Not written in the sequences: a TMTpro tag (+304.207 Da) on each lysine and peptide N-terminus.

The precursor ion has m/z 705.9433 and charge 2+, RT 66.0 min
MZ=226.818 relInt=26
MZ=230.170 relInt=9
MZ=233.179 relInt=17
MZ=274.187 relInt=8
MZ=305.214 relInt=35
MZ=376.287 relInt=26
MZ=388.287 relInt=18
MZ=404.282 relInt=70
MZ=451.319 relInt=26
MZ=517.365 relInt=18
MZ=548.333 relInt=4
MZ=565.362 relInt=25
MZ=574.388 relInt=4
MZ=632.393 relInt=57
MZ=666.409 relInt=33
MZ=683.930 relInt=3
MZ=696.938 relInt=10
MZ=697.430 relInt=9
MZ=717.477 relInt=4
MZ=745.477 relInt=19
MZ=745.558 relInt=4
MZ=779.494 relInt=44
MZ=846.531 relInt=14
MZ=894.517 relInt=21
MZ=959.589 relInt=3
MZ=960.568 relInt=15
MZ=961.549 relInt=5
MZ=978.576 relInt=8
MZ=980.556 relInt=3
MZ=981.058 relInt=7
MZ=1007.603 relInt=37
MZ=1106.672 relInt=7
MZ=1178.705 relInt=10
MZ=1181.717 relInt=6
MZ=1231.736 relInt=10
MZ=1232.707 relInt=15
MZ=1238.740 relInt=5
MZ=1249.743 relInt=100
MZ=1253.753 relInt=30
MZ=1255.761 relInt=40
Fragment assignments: 305.21 [intact tag], 376.29 [a1], 404.28 [b1], 451.32 [y1], 517.37 [b2], 548.33 [y2-NH3], 565.36 [y2], 632.39 [b3], 666.41 [y3], 696.94 [parent-H2O++], 697.43 [parent-NH3++], 717.48 [a4], 745.48 [b4], 779.49 [y4], 846.53 [b5], 894.52 [y5], 960.57 [b6], 1007.60 [y6]
Possible peptides:
- VIDLTNK | leaning, 75%
- VLDLTNK | doubtful, 25%

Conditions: Sample source (organism): Bdellovibrio bacteriovorus HD100. Sample conditions: strain: HD100 and K-12 MG1655; material: cell pellet; genotype: wild type; medium: Ca/HEPES buffer. The digesting enzyme was trypsin. Mass spectrometer: Orbitrap Fusion Lumos.